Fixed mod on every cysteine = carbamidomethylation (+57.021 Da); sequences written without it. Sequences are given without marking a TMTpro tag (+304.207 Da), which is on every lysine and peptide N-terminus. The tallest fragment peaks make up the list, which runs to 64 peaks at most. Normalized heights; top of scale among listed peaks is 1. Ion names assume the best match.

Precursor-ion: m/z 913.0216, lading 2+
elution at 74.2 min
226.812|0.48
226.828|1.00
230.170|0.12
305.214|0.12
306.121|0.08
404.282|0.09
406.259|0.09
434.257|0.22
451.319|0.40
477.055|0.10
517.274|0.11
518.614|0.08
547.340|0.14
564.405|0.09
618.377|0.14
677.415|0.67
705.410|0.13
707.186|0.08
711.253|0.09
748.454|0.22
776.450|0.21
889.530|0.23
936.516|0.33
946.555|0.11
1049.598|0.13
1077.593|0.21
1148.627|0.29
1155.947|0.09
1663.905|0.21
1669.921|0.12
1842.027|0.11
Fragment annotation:
m/z 451.319: y1 +K
m/z 677.415: y3 +PE
m/z 748.454: y4 +A
m/z 936.516: y6 +GM
m/z 1049.598: y7 +L
m/z 434.257: b1 +E
m/z 547.340: b2 +L
m/z 618.377: b3 +A
m/z 705.410: b4 +S
m/z 776.450: b5 +A
m/z 889.530: b6 +L
m/z 946.555: b7 +G
m/z 1077.593: b8 +M
m/z 1148.627: b9 +A
m/z 406.259: a1
m/z 305.214: cleaved tag
Putative peptide: ELASALGMAPEK (very high, 99%)
PTMs: only the fixed ones
Calculated monoisotopic mass: 1824.0312 Da
Error: -1.4 ppm
Explained intensity: 56%
Backbone bonds with an ion: 10 of 11
Measured neutral mass: 1824.029 Da
Stretches of unproven order: P10-E11

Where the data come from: Enzymatic digestion was performed using trypsin. Instrument | Orbitrap Fusion Lumos.